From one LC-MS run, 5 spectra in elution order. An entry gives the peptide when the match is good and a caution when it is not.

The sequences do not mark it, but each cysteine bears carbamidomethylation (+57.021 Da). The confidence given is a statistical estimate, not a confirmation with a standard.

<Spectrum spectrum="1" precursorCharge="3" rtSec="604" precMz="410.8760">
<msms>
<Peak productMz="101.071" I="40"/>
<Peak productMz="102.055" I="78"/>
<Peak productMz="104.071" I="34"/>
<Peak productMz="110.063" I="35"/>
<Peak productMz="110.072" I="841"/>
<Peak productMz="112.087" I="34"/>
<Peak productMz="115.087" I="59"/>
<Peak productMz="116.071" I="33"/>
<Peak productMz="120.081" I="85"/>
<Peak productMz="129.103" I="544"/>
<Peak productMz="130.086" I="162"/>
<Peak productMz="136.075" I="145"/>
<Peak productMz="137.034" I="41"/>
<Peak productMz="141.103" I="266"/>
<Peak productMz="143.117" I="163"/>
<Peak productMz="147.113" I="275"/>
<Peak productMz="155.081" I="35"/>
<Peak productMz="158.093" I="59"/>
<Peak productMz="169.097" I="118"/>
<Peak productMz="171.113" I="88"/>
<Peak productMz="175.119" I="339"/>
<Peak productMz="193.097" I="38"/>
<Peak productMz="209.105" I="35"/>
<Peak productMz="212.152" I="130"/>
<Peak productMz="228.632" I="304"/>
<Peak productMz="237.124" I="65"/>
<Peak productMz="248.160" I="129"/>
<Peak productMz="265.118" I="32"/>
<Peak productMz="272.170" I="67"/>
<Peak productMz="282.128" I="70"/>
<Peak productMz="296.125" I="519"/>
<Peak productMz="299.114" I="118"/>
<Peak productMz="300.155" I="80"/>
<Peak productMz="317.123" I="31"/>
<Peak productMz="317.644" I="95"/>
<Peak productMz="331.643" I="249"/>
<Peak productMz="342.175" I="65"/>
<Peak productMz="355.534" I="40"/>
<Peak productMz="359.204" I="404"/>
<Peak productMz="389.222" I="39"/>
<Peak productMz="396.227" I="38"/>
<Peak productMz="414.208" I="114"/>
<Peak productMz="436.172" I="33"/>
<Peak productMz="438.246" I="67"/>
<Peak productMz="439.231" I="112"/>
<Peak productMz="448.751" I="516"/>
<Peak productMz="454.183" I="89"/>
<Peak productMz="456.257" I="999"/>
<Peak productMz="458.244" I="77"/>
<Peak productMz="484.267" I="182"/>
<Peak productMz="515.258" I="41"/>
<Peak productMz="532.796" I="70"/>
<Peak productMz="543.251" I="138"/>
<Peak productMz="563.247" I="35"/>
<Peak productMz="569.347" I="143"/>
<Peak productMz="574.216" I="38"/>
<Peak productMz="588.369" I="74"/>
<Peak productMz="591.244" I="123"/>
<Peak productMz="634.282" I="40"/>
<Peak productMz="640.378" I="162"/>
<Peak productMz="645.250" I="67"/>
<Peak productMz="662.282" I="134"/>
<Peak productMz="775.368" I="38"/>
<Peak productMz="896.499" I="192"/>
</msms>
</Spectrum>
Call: H[Oxidation]YHHALPPSR (likely, 70%)
Peaks accounted for: imm(H) = 110.072, imm(R-NH3) = 112.087, imm(Y) = 136.075, y1-NH3 = 158.093, y1 = 175.119, internal HA = 209.105, y4++ = 228.632, b4++ = 296.125, b2-H2O = 299.114, b2 = 317.123, b5++ = 331.643, y3-NH3 = 342.175, y3 = 359.204, y7++ = 389.222, b3-H2O = 436.172, y4-H2O = 438.246, y4-NH3 = 439.231, y8-H2O++ = 448.751, b3 = 454.183, y4 = 456.257, a4 = 563.247, y5 = 569.347, b4 = 591.244, a5 = 634.282, y6 = 640.378, b5 = 662.282, b6 = 775.368

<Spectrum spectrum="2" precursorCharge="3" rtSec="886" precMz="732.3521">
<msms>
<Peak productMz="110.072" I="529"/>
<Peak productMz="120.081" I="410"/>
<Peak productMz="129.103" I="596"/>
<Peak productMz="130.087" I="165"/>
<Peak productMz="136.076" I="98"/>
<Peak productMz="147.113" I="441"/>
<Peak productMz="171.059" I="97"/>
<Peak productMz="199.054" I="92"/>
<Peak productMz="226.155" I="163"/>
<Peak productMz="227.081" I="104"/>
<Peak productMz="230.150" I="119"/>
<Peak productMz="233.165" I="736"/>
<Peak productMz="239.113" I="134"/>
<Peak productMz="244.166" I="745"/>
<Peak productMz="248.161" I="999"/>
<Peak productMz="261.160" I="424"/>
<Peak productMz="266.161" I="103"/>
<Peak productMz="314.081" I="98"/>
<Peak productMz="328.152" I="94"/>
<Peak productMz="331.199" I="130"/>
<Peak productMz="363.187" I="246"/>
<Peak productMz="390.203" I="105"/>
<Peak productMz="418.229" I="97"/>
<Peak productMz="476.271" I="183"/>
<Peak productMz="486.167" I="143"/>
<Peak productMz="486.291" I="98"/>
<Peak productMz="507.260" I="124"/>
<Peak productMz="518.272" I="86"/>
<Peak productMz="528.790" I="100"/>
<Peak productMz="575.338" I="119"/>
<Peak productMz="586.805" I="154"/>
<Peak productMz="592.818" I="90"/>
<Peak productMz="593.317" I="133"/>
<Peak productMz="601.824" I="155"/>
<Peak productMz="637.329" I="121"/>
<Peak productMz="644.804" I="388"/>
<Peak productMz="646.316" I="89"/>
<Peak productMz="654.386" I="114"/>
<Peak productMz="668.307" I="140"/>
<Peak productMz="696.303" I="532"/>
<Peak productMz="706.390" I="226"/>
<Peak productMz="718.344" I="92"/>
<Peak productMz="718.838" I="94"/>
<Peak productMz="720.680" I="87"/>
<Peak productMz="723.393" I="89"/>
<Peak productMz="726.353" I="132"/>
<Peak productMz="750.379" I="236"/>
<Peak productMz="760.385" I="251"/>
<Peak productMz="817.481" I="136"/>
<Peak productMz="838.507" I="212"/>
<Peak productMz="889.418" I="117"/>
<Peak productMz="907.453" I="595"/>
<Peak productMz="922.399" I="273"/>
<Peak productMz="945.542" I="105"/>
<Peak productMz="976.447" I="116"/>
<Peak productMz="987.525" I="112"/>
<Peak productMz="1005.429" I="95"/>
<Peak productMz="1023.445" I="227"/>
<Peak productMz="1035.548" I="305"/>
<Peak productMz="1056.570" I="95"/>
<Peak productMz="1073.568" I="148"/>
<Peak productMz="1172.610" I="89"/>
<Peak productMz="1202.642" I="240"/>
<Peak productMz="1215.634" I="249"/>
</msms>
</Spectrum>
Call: M[Oxidation]PD[Dehydrated]SGPLPETHKFGEGVSSPK (likely, 65%) or M[Oxidation]PDS[Dehydrated]GPLPETHKFGEGVSSPK (long shot, 10%) or MP[Oxidation]D[Dehydrated]SGPLPETHKFGEGVSSPK (long shot, 5%)
The doubt is over which residue is modified.
Peaks accounted for under the best match: imm(H) = 110.072, imm(F) = 120.081, y1-H2O = 129.103, y1-NH3 = 130.087, y1 = 147.113, y2-H2O = 226.155, internal TH = 239.113, y2 = 244.166, internal HK = 266.161, internal PET = 328.152, y3 = 331.199, y4 = 418.229, b5 = 486.167, y10++ = 518.272, y11++ = 586.805, y12++ = 637.329, b12++ = 644.804, a7 = 668.307, b7 = 696.303, b13++ = 718.344, p-H2O+++ = 726.353, y14++ = 750.379, y8 = 760.385, b17++ = 889.418, y9 = 907.453, b9 = 922.399, b19++ = 976.447, b10-H2O = 1005.429, b10 = 1023.445, y10 = 1035.548, y11 = 1172.610

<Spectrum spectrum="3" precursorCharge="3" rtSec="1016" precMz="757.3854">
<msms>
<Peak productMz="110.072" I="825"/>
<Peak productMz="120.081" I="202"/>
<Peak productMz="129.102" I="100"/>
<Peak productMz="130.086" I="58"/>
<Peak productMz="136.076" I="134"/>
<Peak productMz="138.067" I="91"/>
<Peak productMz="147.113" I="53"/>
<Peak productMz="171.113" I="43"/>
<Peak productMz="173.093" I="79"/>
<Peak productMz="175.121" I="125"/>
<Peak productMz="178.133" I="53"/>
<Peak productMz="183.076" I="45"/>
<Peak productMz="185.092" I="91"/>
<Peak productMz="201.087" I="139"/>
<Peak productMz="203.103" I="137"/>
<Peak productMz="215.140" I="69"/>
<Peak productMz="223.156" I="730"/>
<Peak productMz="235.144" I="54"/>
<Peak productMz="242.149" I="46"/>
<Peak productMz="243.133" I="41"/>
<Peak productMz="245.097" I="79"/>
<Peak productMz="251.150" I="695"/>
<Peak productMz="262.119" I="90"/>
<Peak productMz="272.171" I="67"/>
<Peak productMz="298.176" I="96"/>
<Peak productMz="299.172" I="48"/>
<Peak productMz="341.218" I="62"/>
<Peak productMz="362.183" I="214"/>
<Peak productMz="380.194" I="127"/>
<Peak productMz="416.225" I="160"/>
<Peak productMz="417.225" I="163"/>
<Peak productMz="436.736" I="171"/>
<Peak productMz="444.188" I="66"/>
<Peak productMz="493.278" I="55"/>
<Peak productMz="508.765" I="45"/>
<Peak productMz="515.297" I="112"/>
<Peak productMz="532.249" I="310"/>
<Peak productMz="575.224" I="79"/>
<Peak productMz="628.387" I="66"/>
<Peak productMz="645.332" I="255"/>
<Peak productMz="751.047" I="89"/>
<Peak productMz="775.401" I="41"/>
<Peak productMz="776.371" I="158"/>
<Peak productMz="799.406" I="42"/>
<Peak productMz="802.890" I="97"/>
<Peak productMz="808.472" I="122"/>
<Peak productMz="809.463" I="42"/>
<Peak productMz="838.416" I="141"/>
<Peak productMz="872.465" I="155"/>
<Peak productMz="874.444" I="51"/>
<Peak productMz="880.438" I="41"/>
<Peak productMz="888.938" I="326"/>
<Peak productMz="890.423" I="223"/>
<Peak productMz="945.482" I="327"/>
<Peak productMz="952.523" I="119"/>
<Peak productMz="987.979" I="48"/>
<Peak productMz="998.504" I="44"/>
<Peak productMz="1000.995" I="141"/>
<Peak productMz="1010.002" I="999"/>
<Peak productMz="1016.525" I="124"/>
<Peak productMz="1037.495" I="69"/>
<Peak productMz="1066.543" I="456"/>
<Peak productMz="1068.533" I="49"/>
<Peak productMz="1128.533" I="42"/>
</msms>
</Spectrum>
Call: HLELTATMQVEEATGQAAGRR with an M+1 precursor (very likely, 90%)
Peaks accounted for: imm(H) = 110.072, internal TA = 173.093, y1 = 175.121, internal EA-H2O = 183.076, internal EA = 201.087, internal LT = 215.140, a2 = 223.156, internal LE = 243.133, b2 = 251.150, b3-H2O = 362.183, b3 = 380.194, b4 = 493.278, y10++ = 508.765, p-H2O+++ = 751.047, y15++ = 802.890, y16++ = 838.416, y17++ = 888.938, y18++ = 945.482, y19-H2O++ = 1000.995, y19++ = 1010.002, y10 = 1016.525, y20++ = 1066.543, y11-NH3 = 1128.533

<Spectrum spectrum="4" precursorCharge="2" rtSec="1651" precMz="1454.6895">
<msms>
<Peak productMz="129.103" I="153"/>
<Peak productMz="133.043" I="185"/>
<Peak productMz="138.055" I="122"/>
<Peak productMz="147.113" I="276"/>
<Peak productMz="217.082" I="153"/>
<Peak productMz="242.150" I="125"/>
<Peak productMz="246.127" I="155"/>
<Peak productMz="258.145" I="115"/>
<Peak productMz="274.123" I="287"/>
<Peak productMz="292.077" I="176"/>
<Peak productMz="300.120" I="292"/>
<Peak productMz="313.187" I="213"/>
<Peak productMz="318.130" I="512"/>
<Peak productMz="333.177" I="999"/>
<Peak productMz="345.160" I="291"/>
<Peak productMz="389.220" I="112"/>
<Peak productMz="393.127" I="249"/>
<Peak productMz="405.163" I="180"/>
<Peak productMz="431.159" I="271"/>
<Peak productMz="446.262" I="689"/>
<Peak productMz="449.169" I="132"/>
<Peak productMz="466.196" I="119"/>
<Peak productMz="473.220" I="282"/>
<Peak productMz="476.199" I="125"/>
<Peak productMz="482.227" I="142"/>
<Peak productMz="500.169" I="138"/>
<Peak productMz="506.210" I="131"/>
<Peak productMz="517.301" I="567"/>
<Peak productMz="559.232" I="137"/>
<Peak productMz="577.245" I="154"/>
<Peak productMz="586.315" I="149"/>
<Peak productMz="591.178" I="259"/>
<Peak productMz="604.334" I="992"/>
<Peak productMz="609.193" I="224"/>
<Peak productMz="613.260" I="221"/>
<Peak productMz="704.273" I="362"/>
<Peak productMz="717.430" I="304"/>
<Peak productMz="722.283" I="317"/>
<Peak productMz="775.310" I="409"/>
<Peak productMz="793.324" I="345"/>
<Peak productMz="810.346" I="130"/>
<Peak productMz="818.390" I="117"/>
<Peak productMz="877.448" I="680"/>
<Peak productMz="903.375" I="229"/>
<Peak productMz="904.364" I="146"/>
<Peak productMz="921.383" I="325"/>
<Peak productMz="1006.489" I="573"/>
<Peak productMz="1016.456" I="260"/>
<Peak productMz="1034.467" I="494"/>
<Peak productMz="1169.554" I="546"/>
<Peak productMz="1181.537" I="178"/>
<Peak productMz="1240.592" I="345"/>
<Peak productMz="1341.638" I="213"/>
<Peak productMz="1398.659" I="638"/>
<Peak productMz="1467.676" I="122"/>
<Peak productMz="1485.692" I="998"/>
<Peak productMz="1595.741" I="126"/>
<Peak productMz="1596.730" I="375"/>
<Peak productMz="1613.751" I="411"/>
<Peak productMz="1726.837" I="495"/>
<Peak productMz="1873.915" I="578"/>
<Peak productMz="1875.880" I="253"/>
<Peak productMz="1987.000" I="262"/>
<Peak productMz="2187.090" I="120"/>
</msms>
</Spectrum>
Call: SETMCLAQLFLQSGTAYECLSALGEK with an M+1 precursor (near certain, 99%)
Peaks accounted for: y1-H2O = 129.103, imm(C(cam)) = 133.043, y1 = 147.113, b2 = 217.082, internal QL = 242.150, internal CL-CO = 246.127, y2-H2O = 258.145, internal CL = 274.123, internal MC = 292.077, b3-H2O = 300.120, internal LAQ = 313.187, b3 = 318.130, y3 = 333.177, internal CLA = 345.160, internal QLF = 389.220, internal TMC = 393.127, internal MCL = 405.163, b4-H2O = 431.159, y4 = 446.262, b4 = 449.169, internal CLAQ = 473.220, internal MCLA = 476.199, internal TMCL = 506.210, y5 = 517.301, y6-H2O = 586.315, y6 = 604.334, b6-H2O = 704.273, b6 = 722.283, b7-H2O = 775.310, b7 = 793.324, y8 = 877.448, b8-H2O = 903.375, b8-NH3 = 904.364, b8 = 921.383, y9 = 1006.489, b9-H2O = 1016.456, b9 = 1034.467, y10 = 1169.554, b10 = 1181.537, y11 = 1240.592, y12 = 1341.638, y13 = 1398.659, y14-H2O = 1467.676, y14 = 1485.692, y15-H2O = 1595.741, y15-NH3 = 1596.730, y15 = 1613.751, y16 = 1726.837, y17 = 1873.915, y18 = 1987.000

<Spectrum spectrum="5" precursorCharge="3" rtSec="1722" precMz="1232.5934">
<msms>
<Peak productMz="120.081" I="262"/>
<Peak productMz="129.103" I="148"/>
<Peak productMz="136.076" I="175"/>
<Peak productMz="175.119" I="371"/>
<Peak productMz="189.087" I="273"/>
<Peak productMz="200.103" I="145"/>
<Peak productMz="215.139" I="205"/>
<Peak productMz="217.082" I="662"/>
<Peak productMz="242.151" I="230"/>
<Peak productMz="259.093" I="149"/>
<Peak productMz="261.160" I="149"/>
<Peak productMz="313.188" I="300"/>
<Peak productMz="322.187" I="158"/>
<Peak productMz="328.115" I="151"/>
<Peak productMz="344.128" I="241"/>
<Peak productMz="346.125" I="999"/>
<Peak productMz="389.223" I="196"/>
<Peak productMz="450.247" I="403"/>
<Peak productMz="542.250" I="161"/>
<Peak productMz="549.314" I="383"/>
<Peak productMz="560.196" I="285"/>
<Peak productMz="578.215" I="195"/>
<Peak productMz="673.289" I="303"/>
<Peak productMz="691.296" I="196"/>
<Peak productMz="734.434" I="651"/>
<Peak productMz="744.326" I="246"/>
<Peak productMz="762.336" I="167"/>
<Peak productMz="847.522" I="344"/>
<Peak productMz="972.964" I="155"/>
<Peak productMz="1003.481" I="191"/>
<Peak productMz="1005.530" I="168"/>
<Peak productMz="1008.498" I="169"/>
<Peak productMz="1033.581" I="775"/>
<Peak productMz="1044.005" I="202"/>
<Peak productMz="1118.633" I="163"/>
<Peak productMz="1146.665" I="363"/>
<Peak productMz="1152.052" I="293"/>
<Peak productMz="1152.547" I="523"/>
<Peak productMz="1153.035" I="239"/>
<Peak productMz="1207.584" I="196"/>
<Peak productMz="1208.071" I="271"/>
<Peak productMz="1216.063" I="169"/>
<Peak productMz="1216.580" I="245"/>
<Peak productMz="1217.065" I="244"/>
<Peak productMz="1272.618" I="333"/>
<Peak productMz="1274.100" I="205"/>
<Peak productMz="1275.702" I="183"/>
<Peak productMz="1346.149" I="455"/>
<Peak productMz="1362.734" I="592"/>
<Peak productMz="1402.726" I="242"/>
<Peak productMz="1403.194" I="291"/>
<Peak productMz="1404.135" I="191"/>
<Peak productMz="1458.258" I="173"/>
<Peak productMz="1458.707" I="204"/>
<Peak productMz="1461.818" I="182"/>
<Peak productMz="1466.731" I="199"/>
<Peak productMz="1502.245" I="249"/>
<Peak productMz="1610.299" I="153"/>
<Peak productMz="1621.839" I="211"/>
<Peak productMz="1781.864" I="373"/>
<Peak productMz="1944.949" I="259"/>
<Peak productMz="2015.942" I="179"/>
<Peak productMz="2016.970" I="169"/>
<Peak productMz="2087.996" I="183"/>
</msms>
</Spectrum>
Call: SEEMTLAQLFLQSEAAYCCVSELGELGKVQFR with an M+2 precursor (near certain, 99%)
Peaks accounted for: imm(F) = 120.081, imm(Y) = 136.076, y1 = 175.119, a2 = 189.087, internal AQ = 200.103, internal TL = 215.139, b2 = 217.082, internal QL = 242.151, internal EE = 259.093, internal LF = 261.160, internal LAQ = 313.188, y2 = 322.187, b3-H2O = 328.115, b3 = 346.125, y3 = 450.247, y4 = 549.314, b5-H2O = 560.196, b5 = 578.215, b6-H2O = 673.289, b6 = 691.296, y6 = 734.434, b7-H2O = 744.326, b7 = 762.336, y7 = 847.522, y16++ = 972.964, b9 = 1003.481, y17++ = 1008.498, y9 = 1033.581, y18++ = 1044.005, y10 = 1146.665, y20++ = 1152.052, y20++ iso1 = 1152.547, y21++ = 1216.063, y22++ = 1272.618, y11 = 1275.702, y23++ = 1346.149, y12 = 1362.734, y13 = 1461.818, y25++ = 1466.731, y26++ = 1502.245, y14 = 1621.839, y15 = 1781.864, y16 = 1944.949, y17 = 2015.942

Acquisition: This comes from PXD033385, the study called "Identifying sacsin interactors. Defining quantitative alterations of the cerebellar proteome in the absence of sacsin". Species listed for the study: Homo sapiens and Mus musculus. Recorded for this sample: strain: SH-SY5Y; material: SH-SY5Y cells differentiated into neurons; genotype: SACS knockout; treatment: anti-sacsin immunoprecipitation; extract: sacsin immunoprecipitation eluate; method: Q Exactive HF. The proteins had been digested by trypsin. For these spectra the fragmentation method was HCD.